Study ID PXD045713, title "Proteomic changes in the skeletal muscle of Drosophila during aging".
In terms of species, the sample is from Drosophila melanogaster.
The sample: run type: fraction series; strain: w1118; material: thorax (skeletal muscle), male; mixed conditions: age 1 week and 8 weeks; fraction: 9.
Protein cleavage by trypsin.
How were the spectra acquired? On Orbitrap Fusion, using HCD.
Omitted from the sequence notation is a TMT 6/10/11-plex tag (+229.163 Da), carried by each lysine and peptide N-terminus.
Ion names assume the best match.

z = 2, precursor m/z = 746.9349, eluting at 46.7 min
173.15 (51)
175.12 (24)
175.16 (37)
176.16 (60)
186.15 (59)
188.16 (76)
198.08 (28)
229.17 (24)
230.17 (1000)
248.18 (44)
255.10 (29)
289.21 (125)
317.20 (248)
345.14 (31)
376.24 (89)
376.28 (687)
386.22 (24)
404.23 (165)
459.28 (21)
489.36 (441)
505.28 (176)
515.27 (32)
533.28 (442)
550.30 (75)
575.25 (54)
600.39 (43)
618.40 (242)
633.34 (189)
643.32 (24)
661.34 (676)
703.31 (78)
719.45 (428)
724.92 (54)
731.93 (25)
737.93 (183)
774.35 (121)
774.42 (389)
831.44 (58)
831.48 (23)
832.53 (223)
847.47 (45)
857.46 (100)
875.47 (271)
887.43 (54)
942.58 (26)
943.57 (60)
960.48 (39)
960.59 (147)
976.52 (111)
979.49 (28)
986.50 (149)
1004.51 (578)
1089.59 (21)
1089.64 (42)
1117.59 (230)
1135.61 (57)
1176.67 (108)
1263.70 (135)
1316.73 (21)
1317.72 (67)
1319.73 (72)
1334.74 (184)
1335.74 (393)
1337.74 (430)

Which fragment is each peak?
[(376.28, "y1 +K"), (489.36, "y2 +I"), (618.40, "y3 +E"), (719.45, "y4 +T"), (832.53, "y5 +L"), (960.59, "y6 +Q"), (1089.64, "y7 +E"), (1176.67, "y8 +S"), (317.20, "b1 +S"), (404.23, "b2 +S"), (533.28, "b3 +E"), (661.34, "b4 +Q"), (774.42, "b5 +L"), (875.47, "b6 +T"), (1004.51, "b7 +E"), (1117.59, "b8 +I"), (600.39, "y3-H2O"), (942.58, "y6-H2O"), (943.57, "y6-NH3"), (386.22, "b2-H2O"), (515.27, "b3-H2O"), (643.32, "b4-H2O"), (857.46, "b6-H2O"), (986.50, "b7-H2O"), (289.21, "a1"), (376.24, "a2"), (505.28, "a3"), (633.34, "a4"), (847.47, "a6"), (976.52, "a7"), (1089.59, "a8"), (737.93, "parent-H2O^2"), (345.14, "internal SEQ"), (230.17, "intact tag")]

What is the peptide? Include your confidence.
SSEQLTEIK (0.99)